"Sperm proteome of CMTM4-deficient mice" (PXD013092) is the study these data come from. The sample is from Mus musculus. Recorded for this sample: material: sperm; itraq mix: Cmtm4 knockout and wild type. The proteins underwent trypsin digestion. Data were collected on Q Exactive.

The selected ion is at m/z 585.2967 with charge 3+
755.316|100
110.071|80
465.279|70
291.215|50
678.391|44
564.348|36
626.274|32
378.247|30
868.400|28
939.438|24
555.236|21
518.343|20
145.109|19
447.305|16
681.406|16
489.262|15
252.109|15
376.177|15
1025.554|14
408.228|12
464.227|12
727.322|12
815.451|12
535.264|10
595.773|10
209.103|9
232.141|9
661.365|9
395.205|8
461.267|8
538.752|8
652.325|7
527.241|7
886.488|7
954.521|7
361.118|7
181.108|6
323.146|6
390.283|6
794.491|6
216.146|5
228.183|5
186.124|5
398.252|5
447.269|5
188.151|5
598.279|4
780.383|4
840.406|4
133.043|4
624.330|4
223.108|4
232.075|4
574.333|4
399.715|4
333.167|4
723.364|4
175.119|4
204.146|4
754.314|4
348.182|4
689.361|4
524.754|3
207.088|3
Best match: [iTRAQ4plex]-SYC[Carbamidomethyl]AEIAHNVSSK[iTRAQ4plex] 99%
Modifications: an iTRAQ 4-plex tag on the N-terminus, carbamidomethylation on C3 and an iTRAQ 4-plex tag on K13
Intensity explained: 76%
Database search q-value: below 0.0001
Residues whose order the peaks leave open: none
Marked peaks: b5 = 755.316, imm. H = 110.071, y3 = 465.279, y1 = 291.215, y5 = 678.391, y4 = 564.348, b4 = 626.274, y2 = 378.247, b6 = 868.400, b7 = 939.438, b3 = 555.236, tag ion = 145.109, int HN = 252.109, y6^2+ = 408.228, a5 = 727.322, y6 = 815.451, b9^2+ = 595.773, int AH = 209.103, b1 = 232.141, y5-17 = 661.365, b2 = 395.205, b8^2+ = 538.752, a3 = 527.241, y7 = 886.488, int C[Carbamidomethyl]AE = 361.118, int AH-28 = 181.108, int AHN = 323.146, y3-18 = 447.269, a4 = 598.279, a6 = 840.406, imm. C(cam) = 133.043, int C[Carbamidomethyl]A = 232.075, y6-17^2+ = 399.715, a1 = 204.146